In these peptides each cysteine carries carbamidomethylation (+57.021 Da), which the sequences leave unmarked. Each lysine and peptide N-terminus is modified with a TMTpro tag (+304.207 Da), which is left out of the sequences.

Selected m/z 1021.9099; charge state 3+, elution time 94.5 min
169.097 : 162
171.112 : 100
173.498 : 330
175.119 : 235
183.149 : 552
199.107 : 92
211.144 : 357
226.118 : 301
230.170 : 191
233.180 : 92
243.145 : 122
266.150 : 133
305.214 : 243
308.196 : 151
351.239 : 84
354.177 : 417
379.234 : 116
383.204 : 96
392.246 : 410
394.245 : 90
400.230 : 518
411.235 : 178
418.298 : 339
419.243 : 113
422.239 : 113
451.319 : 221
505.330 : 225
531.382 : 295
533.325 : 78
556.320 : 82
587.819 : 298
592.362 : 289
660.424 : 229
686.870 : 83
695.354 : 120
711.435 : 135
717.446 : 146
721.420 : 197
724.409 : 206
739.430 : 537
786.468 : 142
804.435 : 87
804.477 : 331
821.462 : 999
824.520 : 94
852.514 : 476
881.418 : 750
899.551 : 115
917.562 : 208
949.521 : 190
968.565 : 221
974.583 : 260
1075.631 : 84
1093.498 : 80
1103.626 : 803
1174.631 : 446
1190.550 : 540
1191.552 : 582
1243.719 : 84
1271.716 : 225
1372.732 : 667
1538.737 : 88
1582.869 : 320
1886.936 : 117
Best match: LLEGSLGEPAPLPLPTPQQPPAGVPQR (0.99)
Mods: only the fixed ones; Formula: C133[13C]7H228N34[15N]2O40; Calculated mass: 3062.7089 Da; Precursor mass error: -0.3 ppm; Intensity explained: 63%; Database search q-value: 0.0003; From protein: RCG25274, isoform CRA_a (Bsn, A6I338); Taxon: Rattus norvegicus; Order taken from the database: P9-A10, P11-L12, P13-L14, P15-T16, P17-Q18, P21-A22, G23-V24, P25-Q26
Fragment assignments: {"169.097": "internal-PA", "171.112": "internal-LG", "175.119": "y1", "183.149": "internal-PL-CO", "199.107": "internal-PT", "211.144": "internal-PL", "226.118": "internal-PQ", "266.150": "internal-PAP", "305.214": "intact tag", "308.196": "internal-PLP", "354.177": "internal-PQQ", "379.234": "internal-PAPL", "383.204": "y3-NH3", "400.230": "y3", "411.235": "y8^2", "418.298": "b1", "422.239": "internal-PPAGV", "531.382": "b2", "556.320": "y5", "587.819": "y11^2", "660.424": "b3", "686.870": "y13^2", "717.446": "b4", "724.409": "y7", "786.468": "b5-H2O", "804.435": "y8-NH3", "804.477": "b5", "821.462": "y8", "899.551": "b6-H2O", "917.562": "b6", "949.521": "y9", "974.583": "b7", "1075.631": "a8", "1103.626": "b8", "1174.631": "y11", "1243.719": "a10", "1271.716": "b10", "1372.732": "y13", "1582.869": "y15"}

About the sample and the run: The sample originates from Rattus norvegicus. Conditions of this sample: material: whole brain. Protease: trypsin. These are HCD spectra acquired on Orbitrap Fusion.